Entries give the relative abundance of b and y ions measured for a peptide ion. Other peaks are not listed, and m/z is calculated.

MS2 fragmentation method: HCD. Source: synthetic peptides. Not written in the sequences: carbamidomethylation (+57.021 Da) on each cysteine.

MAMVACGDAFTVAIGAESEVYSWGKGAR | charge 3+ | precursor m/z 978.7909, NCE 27
moz 175.119 abundance 10 assignment y1
moz 203.085 abundance 64 assignment b2
moz 303.178 abundance 8 assignment y3
moz 334.125 abundance 91 assignment b3
moz 433.194 abundance 28 assignment b4
moz 488.294 abundance 8 assignment y5
moz 504.231 abundance 16 assignment b5
moz 664.262 abundance 6 assignment b6
moz 674.373 abundance 9 assignment y6
moz 721.283 abundance 5 assignment b7
moz 748.860 abundance 9 assignment y14²⁺
moz 761.405 abundance 13 assignment y7
moz 805.402 abundance 9 assignment y15²⁺
moz 840.921 abundance 10 assignment y16²⁺
moz 890.455 abundance 13 assignment y17²⁺
moz 924.469 abundance 19 assignment y8
moz 940.979 abundance 20 assignment y18²⁺
moz 1014.513 abundance 20 assignment y19²⁺
moz 1023.537 abundance 7 assignment y9
moz 1050.031 abundance 20 assignment y20²⁺
moz 1107.545 abundance 11 assignment y21²⁺
moz 1136.056 abundance 41 assignment y22²⁺
moz 1216.071 abundance 67 assignment y23²⁺
moz 1239.612 abundance 16 assignment y11
moz 1251.589 abundance 100 assignment y24²⁺
moz 1301.124 abundance 25 assignment y25²⁺
moz 1368.654 abundance 9 assignment y12
moz 1439.691 abundance 8 assignment y13
moz 1496.713 abundance 30 assignment y14
moz 1680.834 abundance 14 assignment y16

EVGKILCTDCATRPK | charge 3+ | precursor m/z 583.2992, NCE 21
moz 147.113 abundance 2 assignment y1
moz 229.118 abundance 15 assignment b2
moz 244.166 abundance 7 assignment y2
moz 366.695 abundance 28 assignment y6²⁺
moz 400.267 abundance 4 assignment y3
moz 414.235 abundance 2 assignment b4
moz 424.208 abundance 5 assignment y7²⁺
moz 474.732 abundance 7 assignment y8²⁺
moz 501.314 abundance 10 assignment y4
moz 508.758 abundance 4 assignment b9²⁺
moz 527.319 abundance 1 assignment b5
moz 554.747 abundance 12 assignment y9²⁺
moz 572.352 abundance 15 assignment y5
moz 588.773 abundance 2 assignment b10²⁺
moz 611.289 abundance 12 assignment y10²⁺
moz 624.292 abundance 2 assignment b11²⁺
moz 640.403 abundance 3 assignment b6
moz 667.831 abundance 25 assignment y11²⁺
moz 731.879 abundance 4 assignment y12²⁺
moz 732.382 abundance 17 assignment y6
moz 752.866 abundance 8 assignment b13²⁺
moz 760.390 abundance 100 assignment y13²⁺
moz 800.433 abundance 3 assignment b7
moz 801.392 abundance 3 assignment b14²⁺
moz 809.924 abundance 4 assignment y14²⁺
moz 847.409 abundance 6 assignment y7
moz 948.457 abundance 4 assignment y8
moz 1016.508 abundance 6 assignment b9

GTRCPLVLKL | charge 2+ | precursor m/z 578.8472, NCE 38
moz 132.102 abundance 30 assignment y1
moz 260.197 abundance 40 assignment y2
moz 286.634 abundance 9 assignment b5²⁺
moz 315.178 abundance 14 assignment b3
moz 343.176 abundance 10 assignment b6²⁺
moz 475.208 abundance 13 assignment b4
moz 685.345 abundance 56 assignment b6
moz 784.413 abundance 100 assignment b7
moz 897.497 abundance 52 assignment b8

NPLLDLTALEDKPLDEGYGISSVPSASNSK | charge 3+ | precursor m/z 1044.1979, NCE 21
moz 147.113 abundance 1 assignment y1
moz 212.103 abundance 4 assignment b2
moz 234.145 abundance 2 assignment y2
moz 325.187 abundance 12 assignment b3
moz 345.674 abundance 1 assignment y7²⁺
moz 348.188 abundance 2 assignment y3
moz 435.220 abundance 7 assignment y4
moz 438.271 abundance 11 assignment b4
moz 482.241 abundance 1 assignment y10²⁺
moz 506.257 abundance 2 assignment y5
moz 538.783 abundance 1 assignment y11²⁺
moz 553.298 abundance 8 assignment b5
moz 567.293 abundance 1 assignment y12²⁺
moz 593.289 abundance 2 assignment y6
moz 648.825 abundance 3 assignment y13²⁺
moz 666.382 abundance 11 assignment b6
moz 677.336 abundance 4 assignment y14²⁺
moz 690.342 abundance 100 assignment y7
moz 741.857 abundance 2 assignment y15²⁺
moz 767.430 abundance 10 assignment b7
moz 789.410 abundance 13 assignment y8
moz 799.371 abundance 2 assignment y16²⁺
moz 824.943 abundance 5 assignment b15²⁺
moz 838.467 abundance 6 assignment b8
moz 876.442 abundance 19 assignment y9
moz 889.465 abundance 5 assignment b16²⁺
moz 904.439 abundance 9 assignment y18²⁺
moz 917.975 abundance 11 assignment b17²⁺
moz 951.551 abundance 9 assignment b9
moz 963.474 abundance 52 assignment y10
moz 968.487 abundance 5 assignment y19²⁺
moz 999.507 abundance 14 assignment b18²⁺
moz 1026.000 abundance 8 assignment y20²⁺
moz 1028.018 abundance 29 assignment b19²⁺
moz 1076.558 abundance 9 assignment y11
moz 1080.594 abundance 6 assignment b10
moz 1084.560 abundance 27 assignment b20²⁺
moz 1090.521 abundance 11 assignment y21²⁺
moz 1128.076 abundance 10 assignment b21²⁺
moz 1133.580 abundance 21 assignment y12
moz 1147.063 abundance 12 assignment y22²⁺
moz 1171.592 abundance 2 assignment b22²⁺
moz 1182.582 abundance 11 assignment y23²⁺
moz 1195.620 abundance 4 assignment b11
moz 1221.126 abundance 7 assignment b23²⁺
moz 1233.106 abundance 12 assignment y24²⁺
moz 1289.648 abundance 6 assignment y25²⁺
moz 1296.643 abundance 3 assignment y13
moz 1313.168 abundance 1 assignment b25²⁺
moz 1323.715 abundance 5 assignment b12
moz 1347.161 abundance 15 assignment y26²⁺
moz 1353.664 abundance 4 assignment y14
moz 1392.203 abundance 1 assignment b27²⁺
moz 1403.703 abundance 9 assignment y27²⁺
moz 1449.224 abundance 1 assignment b28²⁺
moz 1460.245 abundance 2 assignment y28²⁺
moz 1482.707 abundance 2 assignment y15
moz 1492.740 abundance 1 assignment b29²⁺
moz 1533.852 abundance 2 assignment b14
moz 1597.734 abundance 1 assignment y16
moz 1648.879 abundance 2 assignment b15
moz 1777.922 abundance 2 assignment b16
moz 1807.871 abundance 1 assignment y18
moz 1998.007 abundance 1 assignment b18

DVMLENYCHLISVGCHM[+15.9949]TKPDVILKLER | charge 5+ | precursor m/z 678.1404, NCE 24
moz 175.119 abundance 4 assignment y1
moz 215.103 abundance 100 assignment b2
moz 329.716 abundance 2 assignment y5²⁺
moz 346.143 abundance 44 assignment b3
moz 386.258 abundance 3 assignment y6²⁺
moz 417.246 abundance 3 assignment y3
moz 435.792 abundance 12 assignment y7²⁺
moz 459.227 abundance 12 assignment b4
moz 541.832 abundance 3 assignment y9²⁺
moz 545.341 abundance 4 assignment y4
moz 588.270 abundance 4 assignment b5
moz 604.987 abundance 4 assignment y15³⁺
moz 638.010 abundance 2 assignment y16³⁺
moz 658.425 abundance 4 assignment y5
moz 667.020 abundance 22 assignment y17³⁺
moz 704.715 abundance 6 assignment y18³⁺
moz 729.921 abundance 3 assignment y12²⁺
moz 742.410 abundance 7 assignment y19³⁺
moz 788.096 abundance 3 assignment y20³⁺
moz 798.451 abundance 2 assignment y13²⁺
moz 839.706 abundance 2 assignment b21³⁺
moz 841.440 abundance 6 assignment y21³⁺
moz 933.808 abundance 4 assignment y23³⁺
moz 976.822 abundance 4 assignment y24³⁺
moz 1014.517 abundance 4 assignment y25³⁺

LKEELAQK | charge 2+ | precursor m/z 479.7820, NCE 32
moz 147.113 abundance 29 assignment y1
moz 242.186 abundance 19 assignment b2
moz 275.171 abundance 13 assignment y2
moz 346.208 abundance 11 assignment y3
moz 371.229 abundance 7 assignment b3
moz 423.240 abundance 48 assignment y7²⁺
moz 459.293 abundance 16 assignment y4
moz 588.335 abundance 23 assignment y5
moz 613.356 abundance 8 assignment b5
moz 717.378 abundance 100 assignment y6
moz 812.451 abundance 6 assignment b7
moz 845.473 abundance 16 assignment y7